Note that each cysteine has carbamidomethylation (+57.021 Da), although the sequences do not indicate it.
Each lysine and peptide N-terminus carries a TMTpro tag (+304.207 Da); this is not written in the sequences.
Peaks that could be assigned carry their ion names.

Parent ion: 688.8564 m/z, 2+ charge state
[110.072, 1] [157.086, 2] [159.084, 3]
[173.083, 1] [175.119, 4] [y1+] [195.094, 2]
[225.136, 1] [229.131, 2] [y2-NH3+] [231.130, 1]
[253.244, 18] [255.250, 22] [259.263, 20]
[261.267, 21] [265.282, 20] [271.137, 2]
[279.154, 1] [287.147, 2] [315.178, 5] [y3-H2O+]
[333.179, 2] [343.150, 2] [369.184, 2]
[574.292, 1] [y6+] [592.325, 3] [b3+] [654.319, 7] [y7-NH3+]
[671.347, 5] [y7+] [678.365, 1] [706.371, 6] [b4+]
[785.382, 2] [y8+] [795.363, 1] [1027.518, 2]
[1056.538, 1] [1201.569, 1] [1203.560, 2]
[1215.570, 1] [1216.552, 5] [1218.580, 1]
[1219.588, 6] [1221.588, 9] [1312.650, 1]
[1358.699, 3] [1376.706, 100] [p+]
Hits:
- SAENPPSGSAR 0.90
Modified residues: only the fixed ones
Molecular formula: C50[13C]7H94N16[15N]2O21
Monoisotopic mass: 1375.7016 Da
Matched intensity: 46%
Backbone bonds with an ion: 4 of 10
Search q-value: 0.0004
Source protein: Mortality factor 4-like protein 2 (Morf4l2, A0A061HV37)
Protein positions: 63-73
Observed mass: 1375.698 Da
Residues whose order the peaks leave open: S1-E3, P6-A10

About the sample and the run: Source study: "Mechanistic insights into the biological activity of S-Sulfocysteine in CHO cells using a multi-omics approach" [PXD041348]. The sample originates from Cricetulus griseus. Sample conditions: run type: fraction series; strain: CHO-K1 GS; material: cells; extract: tryptic peptides, high pH reversed-phase fraction; fraction: fraction 1. Proteins were proteolysed with trypsin. Spectra from timsTOF Pro.